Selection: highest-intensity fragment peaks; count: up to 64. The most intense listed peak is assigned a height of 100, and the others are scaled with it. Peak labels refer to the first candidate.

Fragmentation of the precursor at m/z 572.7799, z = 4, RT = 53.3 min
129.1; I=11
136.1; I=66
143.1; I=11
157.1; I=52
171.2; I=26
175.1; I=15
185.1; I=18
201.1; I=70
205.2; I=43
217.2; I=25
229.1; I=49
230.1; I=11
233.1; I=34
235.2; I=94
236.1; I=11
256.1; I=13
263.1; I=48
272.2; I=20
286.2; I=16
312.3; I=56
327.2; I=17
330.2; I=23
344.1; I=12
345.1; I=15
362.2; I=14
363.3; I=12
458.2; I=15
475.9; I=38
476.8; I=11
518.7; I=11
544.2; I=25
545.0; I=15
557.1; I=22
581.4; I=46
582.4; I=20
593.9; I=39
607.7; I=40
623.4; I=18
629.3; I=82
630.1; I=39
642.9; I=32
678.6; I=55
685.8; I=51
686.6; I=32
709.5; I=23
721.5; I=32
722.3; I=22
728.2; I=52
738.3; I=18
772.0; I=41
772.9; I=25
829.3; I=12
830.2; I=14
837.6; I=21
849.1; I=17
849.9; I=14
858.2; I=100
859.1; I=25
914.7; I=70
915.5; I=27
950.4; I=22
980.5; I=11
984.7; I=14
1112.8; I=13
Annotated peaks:
136.1 imm. Y
157.1 y1-H2O
175.1 y1
201.1 a2
229.1 b2
312.3 y4++ or b3-H2O
330.2 b3
475.9 y7++
544.2 y8++
593.9 y9++
623.4 y4
629.3 y10++
685.8 y11++
709.5 b14-H2O++
721.5 y12++
738.3 y5
772.0 y13++
829.3 y14++ or b8-H2O
849.1 y15-H2O++
858.2 y15++
914.7 y16++
950.4 y7
Call: VETMLGDTAIAVHPDDERYR
Confidence: 0.99
Runners-up: n/a
Molecular formula: C97H154N28O34S | Calculated monoisotopic mass: 2287.0903 Da | Intensity explained: 47% | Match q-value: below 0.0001 | Protein: Valine--tRNA ligase (valS, I7G5N8) | Taxon: Mycolicibacterium smegmatis | Precursor neutral mass: 2287.090 Da

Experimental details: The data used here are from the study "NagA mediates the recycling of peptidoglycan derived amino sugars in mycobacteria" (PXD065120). Taxon: Mycolicibacterium smegmatis. Whole-cell proteomics of Mycobacterium smegmatis wild type and a nagA deletion mutant grown in 7H9 medium to mid-exponential phase. The study asks how loss of the GlcNAc-6-P deacetylase NagA changes cell wall related protein abundance. The sample: material: whole cells; medium: Middlebrook 7H9; time: mid-exponential phase (OD600 0.8); genotype: wild type. Proteolytic enzyme: trypsin. Source instrument: Orbitrap Fusion. Low-resolution MS/MS; allow 0.5 m/z on fragment masses.